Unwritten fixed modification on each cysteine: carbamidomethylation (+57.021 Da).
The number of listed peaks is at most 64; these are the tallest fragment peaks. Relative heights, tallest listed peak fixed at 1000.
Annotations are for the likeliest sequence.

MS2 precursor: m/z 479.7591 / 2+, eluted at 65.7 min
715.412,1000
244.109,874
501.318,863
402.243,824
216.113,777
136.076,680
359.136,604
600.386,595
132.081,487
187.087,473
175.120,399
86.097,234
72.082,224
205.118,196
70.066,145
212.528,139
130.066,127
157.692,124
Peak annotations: {"y7": 715.412, "b2": 244.109, "y5": 501.318, "y4": 402.243, "a2": 216.113, "b3": 359.136, "y6": 600.386, "y1": 175.120, "immonium V": 72.082}
Sequences that fit: {"GWDVVGVAR": "almost certain, 99%"}
Modifications: none; Elemental formula: C43H67N13O12; Theoretical neutral mass: 957.5032 Da; Share of listed intensity explained: 70%; Cleavages seen: 5 of 8; Stretches of unproven order: G1-W2, G6-A8

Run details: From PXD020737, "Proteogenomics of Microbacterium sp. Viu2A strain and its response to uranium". Taxon: Microbacterium sp. Sample details: strain: Viu2A. Digest: trypsin. Spectra from Q Exactive HF.